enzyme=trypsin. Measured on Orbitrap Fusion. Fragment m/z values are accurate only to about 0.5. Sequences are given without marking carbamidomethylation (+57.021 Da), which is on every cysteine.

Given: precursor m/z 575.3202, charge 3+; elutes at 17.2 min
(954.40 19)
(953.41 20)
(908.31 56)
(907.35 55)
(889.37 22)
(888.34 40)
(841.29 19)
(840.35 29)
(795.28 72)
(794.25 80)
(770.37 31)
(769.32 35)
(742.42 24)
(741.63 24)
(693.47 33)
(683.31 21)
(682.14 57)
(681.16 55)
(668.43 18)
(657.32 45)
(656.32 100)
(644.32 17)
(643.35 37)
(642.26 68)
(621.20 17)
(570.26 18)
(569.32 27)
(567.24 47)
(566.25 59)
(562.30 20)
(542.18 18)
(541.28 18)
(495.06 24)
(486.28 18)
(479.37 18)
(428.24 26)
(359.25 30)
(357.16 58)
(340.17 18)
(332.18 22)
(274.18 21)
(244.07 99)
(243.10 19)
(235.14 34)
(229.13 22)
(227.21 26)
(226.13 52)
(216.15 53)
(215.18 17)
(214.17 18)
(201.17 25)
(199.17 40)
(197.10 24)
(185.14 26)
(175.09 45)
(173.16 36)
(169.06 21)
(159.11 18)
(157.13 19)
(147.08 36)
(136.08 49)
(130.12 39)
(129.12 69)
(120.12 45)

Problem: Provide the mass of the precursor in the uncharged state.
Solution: 1722.939 Da, which is the difference m/z − 1.00728 multiplied by 3.

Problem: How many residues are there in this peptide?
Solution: Number of residues: 16.

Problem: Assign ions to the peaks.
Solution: 129.12 a1 or y1-18, 147.08 y1, 332.18 y3, 428.24 b4, 541.28 b5, 569.32 prec-18(3+), 642.26 y6, 643.35 y6 13C, 656.32 b6, 657.32 b6 13C, 769.32 b7, 840.35 b8, 841.29 b8 13C

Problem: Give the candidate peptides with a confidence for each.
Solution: RATVIDLANQPNVQGK
Chance of being right: 99%

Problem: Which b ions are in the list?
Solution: b4, b5, b6, b7 and b8.

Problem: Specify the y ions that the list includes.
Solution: y1, y3 and y6.

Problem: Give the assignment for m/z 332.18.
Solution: m/z 332.18 is assigned as y3, that is, the last 3 residues (QGK), charge 1+.

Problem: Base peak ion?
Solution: That peak, m/z 656.32, is b6: the first 6 residues (RATVID), charge 1+.